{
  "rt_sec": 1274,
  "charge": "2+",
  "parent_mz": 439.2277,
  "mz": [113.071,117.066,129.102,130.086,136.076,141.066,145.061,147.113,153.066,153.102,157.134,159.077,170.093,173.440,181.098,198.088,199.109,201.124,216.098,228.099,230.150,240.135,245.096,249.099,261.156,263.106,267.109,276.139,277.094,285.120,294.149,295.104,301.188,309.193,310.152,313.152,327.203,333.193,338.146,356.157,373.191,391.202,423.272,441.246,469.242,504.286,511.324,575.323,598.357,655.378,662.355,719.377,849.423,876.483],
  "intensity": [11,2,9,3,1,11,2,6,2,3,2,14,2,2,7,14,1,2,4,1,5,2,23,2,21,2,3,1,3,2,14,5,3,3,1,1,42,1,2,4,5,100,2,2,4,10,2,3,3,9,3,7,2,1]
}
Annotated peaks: y1 at 147.113, y2 at 294.149, y3 at 391.202, y4 at 504.286, y5 at 575.323, y6 at 662.355, y7 at 719.377, b2 at 159.077, b3 at 216.098, y1-H2O at 129.102, y1-NH3 at 130.086, y2-CH4SO at 230.150, y2-H2O at 276.139, y3-CH4SO at 327.203, y3-H2O at 373.191, y5-CH4SO at 511.324, y6-CH4SO at 598.357, y7-CH4SO at 655.378, b2-H2O at 141.066, b3-H2O at 198.088, b4-H2O at 285.120, b5-H2O at 356.157, b6-H2O at 469.242, int GS-CO at 117.066, int GS at 145.061, int PM[Oxidation] at 245.096
Proposed sequence: GTGSAIPM[Oxidation]K
Posterior probability: 99%
Formula: C36H64N10O13S; Theoretical neutral mass: 876.4375 Da; Precursor error: +3.8 ppm; Explained intensity: 77%; Cleavages seen: 7 of 8; Taxon: Homo sapiens; Order taken from the database: G1-T2

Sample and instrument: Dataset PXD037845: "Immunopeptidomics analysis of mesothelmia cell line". The sample was obtained from Homo sapiens. Cryomilled cells lysed in IGEPAL buffer; HLA-I complexes captured with W6/32 antibody, eluted with 10% acetic acid, RP-HPLC fractionated into 48 fractions concatenated to 10; nanoLC C18 Orbitrap Fusion DDA, HCD, no enzyme. Protease: none. The experiment used Orbitrap Fusion as its mass spectrometer.